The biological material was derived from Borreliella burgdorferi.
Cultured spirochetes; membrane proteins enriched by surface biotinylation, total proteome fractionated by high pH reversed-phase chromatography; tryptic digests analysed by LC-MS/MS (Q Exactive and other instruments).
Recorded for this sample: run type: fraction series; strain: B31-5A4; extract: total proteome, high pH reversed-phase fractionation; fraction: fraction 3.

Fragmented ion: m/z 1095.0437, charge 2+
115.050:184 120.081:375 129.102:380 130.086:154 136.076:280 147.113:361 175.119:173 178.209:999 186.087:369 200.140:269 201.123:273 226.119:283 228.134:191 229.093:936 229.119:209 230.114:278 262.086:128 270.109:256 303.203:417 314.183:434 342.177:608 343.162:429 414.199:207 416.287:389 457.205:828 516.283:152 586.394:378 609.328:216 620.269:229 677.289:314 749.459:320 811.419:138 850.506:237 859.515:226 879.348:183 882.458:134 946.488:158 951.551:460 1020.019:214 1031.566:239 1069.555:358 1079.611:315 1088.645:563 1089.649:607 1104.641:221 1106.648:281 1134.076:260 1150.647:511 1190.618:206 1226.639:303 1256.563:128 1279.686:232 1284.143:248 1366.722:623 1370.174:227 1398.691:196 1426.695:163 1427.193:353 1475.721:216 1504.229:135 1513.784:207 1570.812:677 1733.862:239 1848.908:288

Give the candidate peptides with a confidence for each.
(+42.01)-ANIDYGFSEAQTTYGIIGVK
Conf.: 0.99

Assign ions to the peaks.
120.081 = immonium F, 129.102 = y1-H2O, 130.086 = y1-NH3, 136.076 = immonium Y, 147.113 = y1, 303.203 = y3, 343.162 = int NID, 416.287 = y4, 586.394 = y6, 749.459 = y7, 850.506 = y8, 951.551 = y9, 1079.611 = y10, 1150.647 = y11, 1279.686 = y12, 1366.722 = y13, 1513.784 = y14, 1570.812 = y15, 1733.862 = y16, 1848.908 = y17